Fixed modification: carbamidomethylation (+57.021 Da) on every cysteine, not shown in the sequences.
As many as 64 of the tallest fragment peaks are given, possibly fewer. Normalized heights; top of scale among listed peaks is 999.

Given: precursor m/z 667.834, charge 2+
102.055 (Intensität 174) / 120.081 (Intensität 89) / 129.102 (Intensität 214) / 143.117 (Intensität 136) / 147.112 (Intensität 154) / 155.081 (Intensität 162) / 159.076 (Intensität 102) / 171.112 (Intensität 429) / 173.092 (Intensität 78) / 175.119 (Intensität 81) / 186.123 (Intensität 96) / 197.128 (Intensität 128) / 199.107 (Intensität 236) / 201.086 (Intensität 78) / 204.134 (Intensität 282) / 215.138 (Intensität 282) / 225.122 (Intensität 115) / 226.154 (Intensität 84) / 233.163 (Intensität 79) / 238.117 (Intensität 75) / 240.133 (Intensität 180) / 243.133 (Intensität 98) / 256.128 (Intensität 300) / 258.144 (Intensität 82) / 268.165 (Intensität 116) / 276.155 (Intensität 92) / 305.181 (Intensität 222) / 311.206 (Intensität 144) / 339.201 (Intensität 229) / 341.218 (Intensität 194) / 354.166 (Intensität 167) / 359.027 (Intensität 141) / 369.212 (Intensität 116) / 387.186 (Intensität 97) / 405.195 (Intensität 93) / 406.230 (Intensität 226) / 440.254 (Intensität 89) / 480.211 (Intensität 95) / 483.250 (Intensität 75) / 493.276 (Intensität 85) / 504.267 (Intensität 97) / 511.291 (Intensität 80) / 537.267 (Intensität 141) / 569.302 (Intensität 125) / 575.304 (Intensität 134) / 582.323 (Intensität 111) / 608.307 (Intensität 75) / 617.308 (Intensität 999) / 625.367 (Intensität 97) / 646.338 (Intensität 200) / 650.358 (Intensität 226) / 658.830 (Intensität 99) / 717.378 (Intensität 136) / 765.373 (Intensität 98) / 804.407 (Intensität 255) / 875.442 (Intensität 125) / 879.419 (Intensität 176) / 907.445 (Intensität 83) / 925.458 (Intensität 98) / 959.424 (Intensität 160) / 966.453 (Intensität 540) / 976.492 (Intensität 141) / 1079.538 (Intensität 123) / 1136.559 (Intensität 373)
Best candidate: TPGLSNDLMTTGK (99%)
Modifications: none
Monoisotopic mass: 1333.6548 Da
Explained intensity: 57%
Cleavages seen: 12 of 12
Order not fixed by the main ion series: none
Peak labels: 129.102 y1-H2O | 147.112 y1 | 155.081 int PG | 159.076 int TG | 171.112 a2 | 186.123 y2-H2O | 199.107 b2 | 204.134 y2 | 238.117 b3-H2O | 240.133 int GLS-H2O | 256.128 b3 | 258.144 int GLS | 268.165 int PGL | 305.181 y3 | 341.218 a4 | 369.212 b4 | 406.230 y4 | 537.267 y5 | 608.307 y12-H2O++ | 617.308 y12++ | 650.358 y6 | 658.830 precursor-H2O++ | 765.373 y7 | 879.419 y8 | 966.453 y9 | 1079.538 y10 | 1136.559 y11
Probable co-eluting peptide: ELEAPKQEVTASAAAVEEK [z=3] - 243.133 b2 | 276.155 y2 | 405.195 y3 | 504.267 y4 | 575.304 y5 | 646.338 y6 | 717.378 y7 | 804.407 y8 | 875.442 y9 | 925.458 b8 | 976.492 y10

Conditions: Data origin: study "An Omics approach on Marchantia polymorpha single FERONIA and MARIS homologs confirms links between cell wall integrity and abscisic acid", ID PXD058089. The sample was taken from Marchantia polymorpha. Recorded for this sample: run type: fraction series; material: thallus with rhizoids; pooled conditions: Tak-1, Tak-2, Mpfer-1, Mpmri-1; extract: strong cation exchange fractionation; fraction: SCX fraction 5. The protein sample was treated with trypsin for digestion. Fragmentation: HCD; instrument: Q Exactive Plus.